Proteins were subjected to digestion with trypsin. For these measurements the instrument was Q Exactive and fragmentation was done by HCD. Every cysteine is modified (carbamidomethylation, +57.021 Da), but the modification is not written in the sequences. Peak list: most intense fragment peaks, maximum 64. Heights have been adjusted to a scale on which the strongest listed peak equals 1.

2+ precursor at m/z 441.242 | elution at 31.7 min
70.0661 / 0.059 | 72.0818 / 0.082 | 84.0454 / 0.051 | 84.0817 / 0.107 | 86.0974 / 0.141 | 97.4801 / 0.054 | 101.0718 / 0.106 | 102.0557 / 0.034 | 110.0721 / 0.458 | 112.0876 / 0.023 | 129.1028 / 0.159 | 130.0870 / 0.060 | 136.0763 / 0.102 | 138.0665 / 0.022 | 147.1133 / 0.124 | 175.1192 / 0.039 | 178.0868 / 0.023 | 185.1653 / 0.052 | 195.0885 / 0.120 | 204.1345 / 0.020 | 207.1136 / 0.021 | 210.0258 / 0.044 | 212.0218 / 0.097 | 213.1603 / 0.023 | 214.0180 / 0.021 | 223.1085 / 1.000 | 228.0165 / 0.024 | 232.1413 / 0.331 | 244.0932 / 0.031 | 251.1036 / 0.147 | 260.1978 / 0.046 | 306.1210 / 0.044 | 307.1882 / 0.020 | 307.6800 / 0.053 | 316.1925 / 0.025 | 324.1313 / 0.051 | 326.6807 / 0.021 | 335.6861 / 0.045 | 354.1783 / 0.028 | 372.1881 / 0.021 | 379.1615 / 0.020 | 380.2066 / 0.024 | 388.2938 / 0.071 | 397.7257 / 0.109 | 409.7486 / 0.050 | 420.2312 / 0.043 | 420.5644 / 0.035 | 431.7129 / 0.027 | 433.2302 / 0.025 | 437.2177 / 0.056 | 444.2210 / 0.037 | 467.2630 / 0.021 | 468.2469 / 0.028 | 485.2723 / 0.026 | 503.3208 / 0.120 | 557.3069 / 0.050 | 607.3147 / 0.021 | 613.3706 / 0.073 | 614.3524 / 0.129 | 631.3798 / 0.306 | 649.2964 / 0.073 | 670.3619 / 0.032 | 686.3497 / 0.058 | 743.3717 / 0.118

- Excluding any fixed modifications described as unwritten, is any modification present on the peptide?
  No reportable modification.

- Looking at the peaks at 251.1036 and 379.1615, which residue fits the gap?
  It works out to 128.0579, which fits glutamine (Q) (residue mass 128.0586).

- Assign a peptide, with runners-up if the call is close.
  SYQDKLK (confidence 0.99)

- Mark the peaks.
  147.1133	y1
260.1978	y2
388.2938	y3
503.3208	y4
631.3798	y5
316.1925	y5^2
397.7257	y6^2
251.1036	b2
379.1615	b3
129.1028	y1-H2O
130.0870	y1-NH3
613.3706	y5-H2O
614.3524	y5-NH3
307.1882	y5-H2O^2
307.6800	y5-NH3^2
223.1085	a2
244.0932	internal QD
372.1881	internal QDK
485.2723	internal QDKL
84.0454	imm Q-NH3
84.0817	imm K-NH3
86.0974	imm L/I
101.0718	imm Q
136.0763	imm Y

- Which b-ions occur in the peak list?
  b2 and b3.

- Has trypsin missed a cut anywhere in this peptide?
  1, namely after K5.

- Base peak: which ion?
  You are looking at a2 at m/z 223.1085, which corresponds to the first 2 residues (SY), charge 1+, minus CO.